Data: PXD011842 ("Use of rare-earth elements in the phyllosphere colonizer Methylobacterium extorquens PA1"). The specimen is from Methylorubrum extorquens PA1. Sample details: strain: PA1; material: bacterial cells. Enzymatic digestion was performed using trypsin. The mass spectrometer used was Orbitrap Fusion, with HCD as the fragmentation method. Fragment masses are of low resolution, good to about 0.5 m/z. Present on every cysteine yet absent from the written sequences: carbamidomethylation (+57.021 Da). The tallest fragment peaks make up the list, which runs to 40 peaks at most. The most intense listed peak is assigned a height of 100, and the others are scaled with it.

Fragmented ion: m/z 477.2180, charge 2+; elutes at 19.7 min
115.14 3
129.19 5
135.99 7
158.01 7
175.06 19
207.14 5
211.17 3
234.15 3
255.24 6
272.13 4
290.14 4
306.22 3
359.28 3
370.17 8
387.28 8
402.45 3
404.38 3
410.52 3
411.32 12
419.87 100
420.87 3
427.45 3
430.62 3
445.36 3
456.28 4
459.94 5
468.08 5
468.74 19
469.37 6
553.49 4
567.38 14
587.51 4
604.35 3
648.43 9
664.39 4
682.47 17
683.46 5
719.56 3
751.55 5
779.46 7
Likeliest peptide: DRDFNMR (prob. 99%)
Modifications: none | Chemical formula: C38H60N14O13S | Error: +3.1 ppm | Share of listed intensity explained: 62% | Backbone bonds with an ion: 5 of 6 | Protein's organism: Methylorubrum extorquens | Neutral mass: 952.421 Da | Residues whose order the peaks leave open: F4-N5
Matched peaks:
175.06: y(1)
255.24: b(2)-NH3
272.13: b(2)
306.22: y(2)
359.28: a(3)
370.17: b(3)-NH3
387.28: b(3)
419.87: y(6)++
567.38: y(4)
648.43: b(5)
664.39: y(5)-H2O
682.47: y(5)
683.46: y(5) M+1
779.46: b(6)